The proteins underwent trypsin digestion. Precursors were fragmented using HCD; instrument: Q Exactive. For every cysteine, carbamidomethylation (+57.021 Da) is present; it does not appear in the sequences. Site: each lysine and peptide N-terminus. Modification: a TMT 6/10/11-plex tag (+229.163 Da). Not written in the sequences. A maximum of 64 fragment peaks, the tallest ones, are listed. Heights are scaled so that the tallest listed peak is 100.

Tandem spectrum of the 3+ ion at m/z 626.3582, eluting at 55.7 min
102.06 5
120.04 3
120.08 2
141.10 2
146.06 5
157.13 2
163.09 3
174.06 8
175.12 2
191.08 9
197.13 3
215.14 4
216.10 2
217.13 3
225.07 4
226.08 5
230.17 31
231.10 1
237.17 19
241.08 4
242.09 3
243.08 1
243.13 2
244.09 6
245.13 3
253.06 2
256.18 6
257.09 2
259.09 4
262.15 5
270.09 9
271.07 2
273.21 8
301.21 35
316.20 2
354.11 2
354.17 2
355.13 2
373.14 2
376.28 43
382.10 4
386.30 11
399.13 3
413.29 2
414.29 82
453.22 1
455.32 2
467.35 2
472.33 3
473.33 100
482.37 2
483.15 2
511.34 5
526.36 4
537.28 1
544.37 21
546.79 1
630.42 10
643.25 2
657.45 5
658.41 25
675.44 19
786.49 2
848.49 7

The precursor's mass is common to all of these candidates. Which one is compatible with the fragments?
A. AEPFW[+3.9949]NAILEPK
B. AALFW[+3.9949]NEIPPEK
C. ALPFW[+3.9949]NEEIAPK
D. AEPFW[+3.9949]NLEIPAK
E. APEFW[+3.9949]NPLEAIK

C. The counts of b and y ions that match are 4 for A, 2 for B, 11 for C, 5 for D and 2 for E.

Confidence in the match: 90%
Assignments: E immonium at 102.06, F immonium at 120.08, int(EI-CO) at 215.14, int(NE-CO) at 216.10, int(PF-CO) at 217.13, int(NE-H2O) at 226.08, tag ion at 230.17, int(EE-CO) at 231.10, y2^2 at 237.17, int(EE-H2O) at 241.08, int(EI) at 243.13, int(NE) at 244.09, int(PF) at 245.13, int(EE) at 259.09, a1 at 273.21, b1 at 301.21, int(NEE-H2O) at 355.13, int(NEE) at 373.14, y1 at 376.28, a2 at 386.30, b2 at 414.29, y2-H2O at 455.32, y2 at 473.33, b3 at 511.34, y3-H2O at 526.36, y3 at 544.37, a4 at 630.42, y4 at 657.45, b4 at 658.41, y5 at 786.49, b5 at 848.49